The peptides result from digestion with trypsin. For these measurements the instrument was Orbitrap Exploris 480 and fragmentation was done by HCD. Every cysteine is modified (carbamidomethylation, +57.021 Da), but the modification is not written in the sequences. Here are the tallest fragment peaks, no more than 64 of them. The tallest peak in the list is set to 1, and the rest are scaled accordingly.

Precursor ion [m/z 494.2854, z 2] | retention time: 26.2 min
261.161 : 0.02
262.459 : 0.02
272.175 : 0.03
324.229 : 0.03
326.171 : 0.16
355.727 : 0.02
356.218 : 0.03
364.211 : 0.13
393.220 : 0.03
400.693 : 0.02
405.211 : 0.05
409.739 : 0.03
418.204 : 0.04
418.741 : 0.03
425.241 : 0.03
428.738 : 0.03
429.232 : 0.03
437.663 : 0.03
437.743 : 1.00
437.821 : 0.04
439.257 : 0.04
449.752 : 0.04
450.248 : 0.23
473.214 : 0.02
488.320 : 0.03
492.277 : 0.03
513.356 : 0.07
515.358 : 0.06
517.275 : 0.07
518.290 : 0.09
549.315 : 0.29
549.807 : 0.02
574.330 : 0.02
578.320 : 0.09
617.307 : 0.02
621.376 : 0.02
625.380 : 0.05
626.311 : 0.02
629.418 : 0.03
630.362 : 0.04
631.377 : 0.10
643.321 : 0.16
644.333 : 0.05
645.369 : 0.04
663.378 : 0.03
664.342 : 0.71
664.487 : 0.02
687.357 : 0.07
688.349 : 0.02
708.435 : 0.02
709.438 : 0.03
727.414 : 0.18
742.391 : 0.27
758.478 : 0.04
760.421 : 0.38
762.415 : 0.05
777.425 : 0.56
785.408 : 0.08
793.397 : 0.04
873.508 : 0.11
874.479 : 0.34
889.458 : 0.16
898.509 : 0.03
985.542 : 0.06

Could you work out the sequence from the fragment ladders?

The precursor is at m/z 494.2854, its charge is 2+, and its neutral mass is 986.556 Da.

With water plus a proton (19.018) as the starting point, the y ladder from the C-terminus reads:
y? 393.220: +374.202 = a stretch that the mass alone does not identify
y? 450.248: +57.028 = G
y? 549.315: +99.067 = V
y? 664.342: +115.027 = D
y? 777.425: +113.083 = L/I
y? 874.479: +97.054 = P
Final y -> MH+: 113.08 = L/I

From the N-terminus, the b series, with one proton (1.007) as its origin:
b? 324.229: +323.222 = a stretch that the mass alone does not identify
b? 439.257: +115.028 = D

These steps get as far as LPLDVG<374.202>, leaving the gaps open. L = Leu or Ile.

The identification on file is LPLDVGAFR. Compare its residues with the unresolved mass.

AFR accounts for the 374.202 gap (calc. 374.207).
Total: 986.555 Da calculated, 986.556 Da from the precursor.

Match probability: 99%
Annotated peaks: [(324.229, "b3"), (326.171, "int. PLD"), (393.220, "y3"), (425.241, "int. PLDV"), (428.738, "y8-18^2"), (429.232, "y8-17^2"), (437.743, "y8^2"), (439.257, "b4"), (450.248, "y4"), (549.315, "y5"), (664.342, "y6"), (777.425, "y7"), (874.479, "y8")]